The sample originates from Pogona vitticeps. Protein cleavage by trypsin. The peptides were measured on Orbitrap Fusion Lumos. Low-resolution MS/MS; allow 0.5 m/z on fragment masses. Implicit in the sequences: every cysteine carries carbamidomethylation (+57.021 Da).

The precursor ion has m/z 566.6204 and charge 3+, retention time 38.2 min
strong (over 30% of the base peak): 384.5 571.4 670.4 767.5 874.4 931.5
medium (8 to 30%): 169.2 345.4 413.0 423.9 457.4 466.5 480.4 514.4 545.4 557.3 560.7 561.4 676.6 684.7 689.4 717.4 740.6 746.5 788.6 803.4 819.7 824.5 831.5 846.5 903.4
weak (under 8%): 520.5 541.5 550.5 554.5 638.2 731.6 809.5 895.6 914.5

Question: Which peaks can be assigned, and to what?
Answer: y5 (514.4) | y6 (571.4) | y7 (670.4) | y8 (767.5) | y8++ (384.5) | y9 (824.5) | y9++ (413.0) | y10 (895.6) | b5 (561.4) | b6 (689.4) | b6++ (345.4) | b7 (746.5) | b8 (803.4) | b9 (874.4) | b10 (931.5) | b10++ (466.5) | b10-NH3 (914.5) | b15-H2O++ (676.6) | y4 or b10-H2O++ (457.4)

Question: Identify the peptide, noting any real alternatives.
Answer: AERFGQGGAGPVGGQGPR - 0.99